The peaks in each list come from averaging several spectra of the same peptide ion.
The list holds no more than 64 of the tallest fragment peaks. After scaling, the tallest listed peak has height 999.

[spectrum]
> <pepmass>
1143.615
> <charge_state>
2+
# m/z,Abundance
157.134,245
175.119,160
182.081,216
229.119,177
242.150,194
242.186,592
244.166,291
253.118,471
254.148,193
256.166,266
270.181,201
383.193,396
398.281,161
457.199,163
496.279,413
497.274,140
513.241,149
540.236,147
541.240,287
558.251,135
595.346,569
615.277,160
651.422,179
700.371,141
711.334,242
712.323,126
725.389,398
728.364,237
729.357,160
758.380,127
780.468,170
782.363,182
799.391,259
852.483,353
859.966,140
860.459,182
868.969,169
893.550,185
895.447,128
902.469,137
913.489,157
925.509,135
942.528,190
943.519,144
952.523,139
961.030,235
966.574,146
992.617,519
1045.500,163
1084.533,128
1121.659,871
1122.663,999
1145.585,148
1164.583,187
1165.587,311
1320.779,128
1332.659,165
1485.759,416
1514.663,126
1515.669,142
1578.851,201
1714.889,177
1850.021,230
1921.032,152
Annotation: 182.081 (y1); 242.150 (GIA internal); 242.186 (a3); 253.118 (y2); 254.148 (PGV internal); 256.166 (ALA internal); 270.181 (b3); 383.193 (PGVE internal); 398.281 (b4); 496.279 (PGVEL internal); 497.274 (PGVEL internal M+1); 595.346 (PGVELV internal); 651.422 (b7); 780.468 (b8); 859.966 (b18-H2O^2); 860.459 (b18-NH3^2); 868.969 (b18^2); 893.550 (b9); 925.509 (b19^2); 952.523 (b20-NH3^2); 961.030 (b20^2); 992.617 (b10); 1121.659 (b11); 1122.663 (b11 M+1); 1165.587 (y12); 1578.851 (b16); 1850.021 (b19); 1921.032 (b20)
Interpretation: GVLKPGVELVEPTSGN[Deamidated]TGIALAY
Confidence in the match: very high, 99%
Modifications: deamidation on N16 | Chemical formula: C103H168N24O34 | Calculated monoisotopic mass: 2285.2155 Da | Protein match: Cysteine synthase A (cysK, P0ABK5) | Position in protein: 57-79 | Residues the ladder does not order: G1-L3, P5-V7, P12-N16, T17-G18

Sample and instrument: Sample organism: Escherichia coli. MS/MS fragmentation: HCD.